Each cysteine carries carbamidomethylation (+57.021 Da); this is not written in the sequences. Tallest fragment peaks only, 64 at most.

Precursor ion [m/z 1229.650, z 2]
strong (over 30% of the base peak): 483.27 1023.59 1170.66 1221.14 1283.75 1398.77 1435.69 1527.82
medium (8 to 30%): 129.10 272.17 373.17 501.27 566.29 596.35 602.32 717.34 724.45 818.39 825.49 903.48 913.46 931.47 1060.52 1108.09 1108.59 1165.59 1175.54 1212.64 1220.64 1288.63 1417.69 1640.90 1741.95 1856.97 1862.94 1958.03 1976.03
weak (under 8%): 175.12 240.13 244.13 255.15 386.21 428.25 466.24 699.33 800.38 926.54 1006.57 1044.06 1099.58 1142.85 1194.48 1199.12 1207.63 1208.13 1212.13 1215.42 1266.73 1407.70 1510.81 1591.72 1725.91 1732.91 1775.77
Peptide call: KDEKTDTLEDLFPTTKIPNPR
Certainty: very strong, 99%
PTMs: none
Elemental formula: C108H176N28O37
Monoisotopic mass: 2457.2751 Da
Intensity explained: 90%
Protein match: X-ray repair cross-complementing protein 5 (XRCC5, P13010)
Protein positions: 466-486
Annotated peaks: 175.12 -> y_1, 272.17 -> y_2, 386.21 -> y_3, 483.27 -> y_4, 596.35 -> y_5, 724.45 -> y_6, 825.49 -> y_7, 926.54 -> y_8, 1023.59 -> y_9, 1170.66 -> y_10, 1283.75 -> y_11, 1398.77 -> y_12, 1527.82 -> y_13, 1640.90 -> y_14, 1741.95 -> y_15, 1856.97 -> y_16, 1958.03 -> y_17, 1108.09 -> y_19^2, 1165.59 -> y_20^2, 244.13 -> b_2, 373.17 -> b_3, 501.27 -> b_4, 602.32 -> b_5, 717.34 -> b_6, 818.39 -> b_7, 931.47 -> b_8, 1060.52 -> b_9, 1175.54 -> b_10, 1288.63 -> b_11, 1435.69 -> b_12, 1862.94 -> b_16, 1976.03 -> b_17, 255.15 -> y_2-NH3, 466.24 -> y_4-NH3, 1006.57 -> y_9-NH3, 1266.73 -> y_11-NH3, 1099.58 -> y_19-NH3^2, 699.33 -> b_6-H2O, 800.38 -> b_7-H2O, 913.46 -> b_8-H2O, 1417.69 -> b_12-H2O, 903.48 -> a_8, 1407.70 -> a_12, 1220.64 -> precursor-H2O^2, 1221.14 -> precursor-NH3^2, 428.25 -> int. PTTK, 1108.59 -> y_19^2 13C

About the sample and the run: The specimen is from Homo sapiens. Sample conditions: clinical group: histologically normal; time: adult; material: natural killer cells; extract: basic reversed-phase peptide fractionation; method: basic reversed-phase fractionation, LTQ Orbitrap Elite; fraction: 03. Proteins were proteolysed with trypsin. Precursor fragmentation: HCD.